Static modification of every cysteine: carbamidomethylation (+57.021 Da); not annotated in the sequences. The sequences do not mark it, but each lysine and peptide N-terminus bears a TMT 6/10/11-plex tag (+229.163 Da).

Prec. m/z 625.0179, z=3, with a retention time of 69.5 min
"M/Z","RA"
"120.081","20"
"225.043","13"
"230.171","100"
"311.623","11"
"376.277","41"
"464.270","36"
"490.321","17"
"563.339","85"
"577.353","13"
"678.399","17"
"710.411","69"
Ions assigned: 376.277 [y1], 490.321 [y2], 577.353 [y3], 678.399 [y4], 464.270 [b2], 563.339 [b3], 710.411 [b4], 120.081 [immonium F], 230.171 [intact tag]
Sequence: SFVFITDGVTSNK
Confidence: 99%
Mods: only the fixed ones
Molecular formula: C80[13C]8H139N17[15N]2O25
Calculated mass: 1872.0399 Da
Mass error: -4.3 ppm
Matched intensity: 94%
Bonds covered: 7 of 12
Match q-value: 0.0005
From protein: Collagen alpha-2(VI) chain (col6a2, A0A8M9PVL2)
Protein's organism: Danio rerio
Peptide ends: one end was not made by the enzyme
Order not fixed by the main ion series: S1-F2, I5-V9

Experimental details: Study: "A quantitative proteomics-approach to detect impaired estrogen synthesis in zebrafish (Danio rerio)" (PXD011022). Taxonomy: Danio rerio. Sample details: material: liver; time: 21 days exposure. Enzymatic digestion was performed using trypsin. What were the spectra measured on? Q Exactive.